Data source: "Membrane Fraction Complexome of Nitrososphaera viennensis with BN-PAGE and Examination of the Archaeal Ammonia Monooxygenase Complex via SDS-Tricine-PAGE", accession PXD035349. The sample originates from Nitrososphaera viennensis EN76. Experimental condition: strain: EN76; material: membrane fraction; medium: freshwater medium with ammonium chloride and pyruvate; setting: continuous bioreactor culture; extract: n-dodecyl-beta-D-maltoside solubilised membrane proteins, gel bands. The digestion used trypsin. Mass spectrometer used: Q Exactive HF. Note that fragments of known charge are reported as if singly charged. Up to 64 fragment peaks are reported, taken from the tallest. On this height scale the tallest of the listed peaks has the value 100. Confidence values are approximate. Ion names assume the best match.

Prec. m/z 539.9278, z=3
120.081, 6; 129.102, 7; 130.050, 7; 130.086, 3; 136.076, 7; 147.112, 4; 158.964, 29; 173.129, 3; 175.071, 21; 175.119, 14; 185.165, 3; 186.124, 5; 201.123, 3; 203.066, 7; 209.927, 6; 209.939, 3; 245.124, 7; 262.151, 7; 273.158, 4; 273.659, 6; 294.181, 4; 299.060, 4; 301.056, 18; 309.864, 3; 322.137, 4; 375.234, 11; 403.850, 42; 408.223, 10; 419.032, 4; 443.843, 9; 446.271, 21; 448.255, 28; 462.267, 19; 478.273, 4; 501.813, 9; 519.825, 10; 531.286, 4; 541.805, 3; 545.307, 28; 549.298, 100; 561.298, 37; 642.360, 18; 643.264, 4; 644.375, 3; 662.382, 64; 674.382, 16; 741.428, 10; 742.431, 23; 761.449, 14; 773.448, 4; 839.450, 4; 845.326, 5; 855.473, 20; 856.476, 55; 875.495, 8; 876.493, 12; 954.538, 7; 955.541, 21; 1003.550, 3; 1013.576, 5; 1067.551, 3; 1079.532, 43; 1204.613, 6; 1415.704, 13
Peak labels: 175.119 -> y1; 262.151 -> y2; 375.234 -> y3; 446.271 -> y4; 561.298 -> y5; 674.382 -> y6; 773.448 -> y7; 1067.551 -> y9; 1204.613 -> y10; 1415.704 -> y12; 203.066 -> b2; 845.326 -> b7; 245.124 -> y2-NH3; 1003.550 -> y9-CH4SO; 175.071 -> a2; 643.264 -> int. PNHFM[Oxidation]; 120.081 -> Imm-F
Interpretation: DSPNHFM[Oxidation]VLDAISR, probability 99%
Formula: C69H108N20O23S | Mass error: -0.1 ppm | Matched intensity: 21% | Cleavages seen: 10 of 13 | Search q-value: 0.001 | From protein: Uncharacterized protein (NVIE_020970, A0A060HLJ3) | Taxon: Nitrososphaera viennensis | Measured neutral mass: 1616.762 Da